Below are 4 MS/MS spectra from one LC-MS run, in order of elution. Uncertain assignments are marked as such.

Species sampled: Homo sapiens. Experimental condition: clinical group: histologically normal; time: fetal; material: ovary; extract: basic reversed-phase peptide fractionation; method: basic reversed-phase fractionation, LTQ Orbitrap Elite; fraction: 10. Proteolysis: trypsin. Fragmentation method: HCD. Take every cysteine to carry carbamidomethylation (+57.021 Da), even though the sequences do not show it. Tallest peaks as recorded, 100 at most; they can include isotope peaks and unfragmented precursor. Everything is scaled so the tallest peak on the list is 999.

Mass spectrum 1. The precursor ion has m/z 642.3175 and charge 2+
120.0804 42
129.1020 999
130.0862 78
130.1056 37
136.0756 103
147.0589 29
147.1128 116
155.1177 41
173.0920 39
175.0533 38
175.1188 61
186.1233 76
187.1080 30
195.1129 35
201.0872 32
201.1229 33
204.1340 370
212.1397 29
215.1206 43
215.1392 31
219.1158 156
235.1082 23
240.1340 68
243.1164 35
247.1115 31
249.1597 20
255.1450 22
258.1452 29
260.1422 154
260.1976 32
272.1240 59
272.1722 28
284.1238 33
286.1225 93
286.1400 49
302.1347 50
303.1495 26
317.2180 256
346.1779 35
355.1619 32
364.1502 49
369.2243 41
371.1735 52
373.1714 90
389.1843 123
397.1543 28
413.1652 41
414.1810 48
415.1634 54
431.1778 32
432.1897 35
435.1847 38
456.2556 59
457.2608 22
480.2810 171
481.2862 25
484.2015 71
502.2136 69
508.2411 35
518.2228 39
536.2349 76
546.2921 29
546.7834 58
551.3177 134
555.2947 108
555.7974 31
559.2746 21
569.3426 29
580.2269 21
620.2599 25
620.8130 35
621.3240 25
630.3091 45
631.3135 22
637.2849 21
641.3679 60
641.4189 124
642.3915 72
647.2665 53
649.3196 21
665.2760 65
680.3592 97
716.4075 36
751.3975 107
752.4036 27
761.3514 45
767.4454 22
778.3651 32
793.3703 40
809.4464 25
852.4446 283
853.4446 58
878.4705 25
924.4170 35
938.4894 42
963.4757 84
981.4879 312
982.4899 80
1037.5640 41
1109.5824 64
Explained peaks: [(147.11, "y1+ +K"), (204.13, "y2+ +G"), (317.22, "y3+ +L"), (480.28, "y4+ +Y"), (551.32, "y5+ +A"), (680.36, "y6+ +E"), (751.40, "y7+ +A"), (852.44, "y8+ +T"), (981.49, "y9+ +E"), (1109.58, "y10+ +K"), (555.29, "y10++"), (175.05, "b1+ +(carb)-M"), (303.15, "b2+ +K"), (432.19, "b3+ +E"), (129.10, "y1-H2O+"), (130.09, "y1-NH3+"), (186.12, "y2-H2O+"), (187.11, "y2-NH3+"), (963.48, "y9-H2O+"), (546.29, "y10-H2O++"), (546.78, "y10-NH3++"), (286.12, "b2-NH3+"), (414.18, "b3-H2O+"), (415.16, "b3-NH3+"), (147.06, "a1+"), (173.09, "int. TA"), (201.09, "int. AE"), (235.11, "int. AY"), (240.13, "int. KE-H2O"), (258.15, "int. KE"), (272.12, "int. AEA"), (284.12, "int. ETA-H2O"), (302.13, "int. ETA"), (364.15, "int. EAY"), (373.17, "int. TAEA"), (431.18, "int. ETAE"), (435.18, "int. AEAY"), (136.08, "immonium Y"), (130.11, "y1-H2O+ isotope"), (481.29, "y4+ isotope"), (555.80, "y10++ isotope"), (752.40, "y7+ isotope"), (853.44, "y8+ isotope"), (982.49, "y9+ isotope")]
Matches:
#1 (carb)-MKETAEAYLGK, probability 0.99
Backbone bonds with an ion: 10 of 10

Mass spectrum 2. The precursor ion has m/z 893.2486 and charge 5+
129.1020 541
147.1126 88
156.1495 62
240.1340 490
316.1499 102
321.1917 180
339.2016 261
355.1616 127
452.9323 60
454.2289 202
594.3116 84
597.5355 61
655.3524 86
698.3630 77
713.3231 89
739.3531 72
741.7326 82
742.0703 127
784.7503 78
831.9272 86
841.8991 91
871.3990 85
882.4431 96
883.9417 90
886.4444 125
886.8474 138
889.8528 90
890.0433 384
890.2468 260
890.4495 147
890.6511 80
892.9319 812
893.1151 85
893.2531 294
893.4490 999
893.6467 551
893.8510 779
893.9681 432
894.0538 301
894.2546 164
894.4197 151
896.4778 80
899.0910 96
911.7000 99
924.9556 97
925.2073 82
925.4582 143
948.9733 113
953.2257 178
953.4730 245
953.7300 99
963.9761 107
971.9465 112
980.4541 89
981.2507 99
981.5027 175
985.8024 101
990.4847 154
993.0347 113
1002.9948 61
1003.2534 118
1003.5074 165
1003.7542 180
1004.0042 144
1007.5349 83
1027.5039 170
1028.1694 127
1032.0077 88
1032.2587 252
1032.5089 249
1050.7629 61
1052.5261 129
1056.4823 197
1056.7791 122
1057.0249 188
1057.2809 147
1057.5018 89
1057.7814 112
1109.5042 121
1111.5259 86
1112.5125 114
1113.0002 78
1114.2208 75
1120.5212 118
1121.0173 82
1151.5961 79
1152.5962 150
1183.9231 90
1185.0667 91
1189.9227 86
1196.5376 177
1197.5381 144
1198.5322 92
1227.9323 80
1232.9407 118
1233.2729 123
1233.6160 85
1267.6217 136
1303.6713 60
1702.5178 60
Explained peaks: [(147.11, "y1+ +K"), (594.31, "y6+"), (980.45, "y9+ +EEQ"), (1109.50, "y10+ +E"), (1196.54, "y11+ +S"), (1056.48, "y19++"), (1120.52, "y20++ +Q"), (990.48, "y26+++"), (1028.17, "y27+++ +I"), (1151.60, "y30+++ +LEK"), (240.13, "b2+ +(pyro)-QK"), (339.20, "b3+ +V"), (454.23, "b4+ +D"), (896.48, "b8+"), (741.73, "b19+++"), (129.10, "y1-H2O+"), (1111.53, "y20-H2O++"), (321.19, "b3-H2O+"), (889.85, "p-NH3^5"), (893.25, "p^5"), (316.15, "int. DSL"), (742.07, "b19+++ isotope"), (893.45, "p^5 isotope"), (893.65, "p^5 2nd isotope"), (893.85, "p^5 3rd isotope"), (1121.02, "y20++ isotope"), (1197.54, "y11+ isotope"), (1198.53, "y11+ 2nd isotope")]
Matches:
#1 (pyro)-QKVDSLLENLEKIEKEQSKQAVEMKNDKSEEEQSSSSVK, probability 0.90
Backbone bonds with an ion: 14 of 38

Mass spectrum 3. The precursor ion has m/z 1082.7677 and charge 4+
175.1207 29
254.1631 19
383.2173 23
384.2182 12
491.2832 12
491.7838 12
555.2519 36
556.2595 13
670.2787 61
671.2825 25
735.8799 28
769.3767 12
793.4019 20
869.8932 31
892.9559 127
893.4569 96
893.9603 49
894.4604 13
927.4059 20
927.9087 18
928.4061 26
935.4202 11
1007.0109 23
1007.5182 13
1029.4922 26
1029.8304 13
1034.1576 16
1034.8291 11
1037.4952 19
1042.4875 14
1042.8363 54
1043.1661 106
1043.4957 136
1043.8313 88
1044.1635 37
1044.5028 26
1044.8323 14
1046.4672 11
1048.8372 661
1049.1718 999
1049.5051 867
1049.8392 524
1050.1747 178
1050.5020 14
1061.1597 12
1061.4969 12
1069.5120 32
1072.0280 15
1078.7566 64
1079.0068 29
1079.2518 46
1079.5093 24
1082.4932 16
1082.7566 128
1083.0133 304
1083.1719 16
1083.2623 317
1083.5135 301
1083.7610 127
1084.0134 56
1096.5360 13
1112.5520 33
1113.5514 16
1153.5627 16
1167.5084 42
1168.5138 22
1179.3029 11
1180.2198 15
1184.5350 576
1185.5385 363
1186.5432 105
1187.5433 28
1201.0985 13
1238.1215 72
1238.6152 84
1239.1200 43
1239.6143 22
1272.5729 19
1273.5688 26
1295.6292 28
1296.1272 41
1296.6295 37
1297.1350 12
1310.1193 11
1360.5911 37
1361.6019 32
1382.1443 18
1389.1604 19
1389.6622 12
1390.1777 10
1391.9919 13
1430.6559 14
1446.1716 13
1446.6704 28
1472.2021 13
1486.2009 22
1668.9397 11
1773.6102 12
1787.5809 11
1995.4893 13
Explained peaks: [(175.12, "y1+ +R"), (383.22, "y3+ +HA"), (491.28, "y8++"), (735.88, "y12++"), (892.96, "y15++ +GKE"), (1007.01, "y17++ +LD"), (1238.12, "y21++"), (1295.63, "y22++ +D"), (1446.17, "y25++ +DAD"), (1048.84, "y27+++ +PR"), (793.40, "b7+"), (1069.51, "b9+ +FE"), (1184.54, "b10+ +D"), (869.89, "b15++"), (927.41, "b16++ +D"), (1272.57, "b22++"), (1486.20, "b26++"), (1167.51, "b10-NH3+"), (1082.76, "p++++"), (254.16, "int. PR"), (555.25, "int. PRDAD"), (670.28, "int. PRDADD"), (384.22, "y3+ isotope"), (491.78, "y8++ isotope"), (556.26, "int. PRDAD isotope"), (671.28, "int. PRDADD isotope"), (893.46, "y15++ isotope"), (893.96, "y15++ 2nd isotope"), (894.46, "y15++ 3rd isotope"), (927.91, "b16++ isotope"), (928.41, "b16++ 2nd isotope"), (1007.52, "y17++ isotope"), (1049.17, "y27+++ isotope"), (1049.51, "y27+++ 2nd isotope"), (1049.84, "y27+++ 3rd isotope"), (1083.01, "p++++ isotope"), (1083.26, "p++++ 2nd isotope"), (1083.51, "p++++ 3rd isotope"), (1168.51, "b10-NH3+ isotope"), (1185.54, "b10+ isotope"), (1186.54, "b10+ 2nd isotope"), (1187.54, "b10+ 3rd isotope"), (1238.62, "y21++ isotope"), (1239.12, "y21++ 2nd isotope"), (1239.61, "y21++ 3rd isotope"), (1296.13, "y22++ isotope"), (1296.63, "y22++ 2nd isotope"), (1297.14, "y22++ 3rd isotope"), (1446.67, "y25++ isotope")]
Matches:
#1 RGFGFVEFEDPRDADDAVYELDGKELCSERVTIEHAR, probability 0.90
Backbone bonds with an ion: 13 of 36

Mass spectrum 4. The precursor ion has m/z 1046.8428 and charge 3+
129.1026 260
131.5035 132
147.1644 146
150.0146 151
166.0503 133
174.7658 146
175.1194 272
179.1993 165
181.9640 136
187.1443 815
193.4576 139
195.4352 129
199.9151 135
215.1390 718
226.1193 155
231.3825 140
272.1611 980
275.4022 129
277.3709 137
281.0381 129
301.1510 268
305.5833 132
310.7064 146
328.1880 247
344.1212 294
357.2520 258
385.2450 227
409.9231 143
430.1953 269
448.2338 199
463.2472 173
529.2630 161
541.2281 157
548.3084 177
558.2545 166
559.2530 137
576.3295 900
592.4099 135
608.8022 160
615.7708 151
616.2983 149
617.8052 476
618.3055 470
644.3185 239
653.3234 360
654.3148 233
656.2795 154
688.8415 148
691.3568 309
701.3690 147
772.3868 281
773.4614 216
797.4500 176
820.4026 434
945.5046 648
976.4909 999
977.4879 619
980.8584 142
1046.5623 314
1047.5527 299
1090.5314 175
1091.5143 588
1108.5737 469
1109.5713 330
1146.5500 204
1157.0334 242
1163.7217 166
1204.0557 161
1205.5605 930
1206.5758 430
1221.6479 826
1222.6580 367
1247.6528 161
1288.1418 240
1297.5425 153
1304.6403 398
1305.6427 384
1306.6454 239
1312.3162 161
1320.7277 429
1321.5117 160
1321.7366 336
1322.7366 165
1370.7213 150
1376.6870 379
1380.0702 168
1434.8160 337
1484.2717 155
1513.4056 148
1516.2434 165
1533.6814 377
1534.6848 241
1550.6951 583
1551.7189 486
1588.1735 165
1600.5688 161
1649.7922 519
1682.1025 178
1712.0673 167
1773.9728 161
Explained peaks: [(463.25, "y3+ +RCK"), (576.33, "y4+ +L"), (691.36, "y5+ +D"), (820.40, "y6+ +E"), (976.49, "y8+ +GV"), (1091.51, "y9+ +D"), (1205.56, "y10+ +N"), (1304.64, "y11+ +V"), (1550.70, "y13+ +DM"), (215.14, "b2+ +TL"), (272.16, "b3+ +G"), (385.25, "b4+ +L"), (548.31, "b5+ +Y"), (617.81, "b11++"), (653.32, "b12++ +A"), (1376.69, "b13+ +A"), (688.84, "b13++"), (129.10, "y1-H2O+"), (1533.68, "y13-NH3+"), (608.80, "b11-H2O++"), (644.32, "b12-H2O++"), (187.14, "a2+"), (357.25, "a4+"), (301.15, "int. GKD"), (328.19, "int. LVD"), (430.20, "int. GKDQ(deam)"), (618.31, "b11++ isotope"), (977.49, "y8+ isotope"), (1305.64, "y11+ isotope"), (1306.65, "y11+ 2nd isotope"), (1534.68, "y13-NH3+ isotope")]
Matches:
#1 TLGLYGKDQ(deam)QEAALVDMVNDGVEDLRCK, probability 0.50
#2 TLGLYGKDQQ(deam)EAALVDMVNDGVEDLRCK, probability 0.45
Same sequence; the site is what is uncertain.